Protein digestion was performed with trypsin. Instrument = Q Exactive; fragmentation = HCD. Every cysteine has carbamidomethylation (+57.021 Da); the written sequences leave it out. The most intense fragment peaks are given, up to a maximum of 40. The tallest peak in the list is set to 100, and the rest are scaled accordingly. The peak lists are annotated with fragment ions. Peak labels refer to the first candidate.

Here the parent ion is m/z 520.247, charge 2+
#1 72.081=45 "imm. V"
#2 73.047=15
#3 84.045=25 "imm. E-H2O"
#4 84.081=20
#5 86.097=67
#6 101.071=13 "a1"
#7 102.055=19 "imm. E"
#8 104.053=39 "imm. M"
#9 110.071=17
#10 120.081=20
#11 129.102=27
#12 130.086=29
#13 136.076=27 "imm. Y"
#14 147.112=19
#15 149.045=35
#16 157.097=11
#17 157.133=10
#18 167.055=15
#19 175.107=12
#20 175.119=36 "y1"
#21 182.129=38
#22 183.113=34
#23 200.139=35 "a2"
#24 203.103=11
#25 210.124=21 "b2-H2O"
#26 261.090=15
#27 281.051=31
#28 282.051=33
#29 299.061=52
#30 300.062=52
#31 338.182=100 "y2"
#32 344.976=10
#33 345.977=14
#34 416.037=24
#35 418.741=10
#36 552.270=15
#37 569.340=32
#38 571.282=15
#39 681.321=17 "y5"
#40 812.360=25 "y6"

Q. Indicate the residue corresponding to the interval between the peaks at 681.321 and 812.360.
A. The separation is 131.039, consistent with methionine (M) at residue mass 131.040.

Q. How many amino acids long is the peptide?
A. Residue count: 8.

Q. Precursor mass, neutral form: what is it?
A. 1038.479 Da, i.e. (m/z − 1.00728) × 2.

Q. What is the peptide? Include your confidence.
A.
1. QVMEVDYR	99%

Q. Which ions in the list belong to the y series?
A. y1, y2, y5 and y6.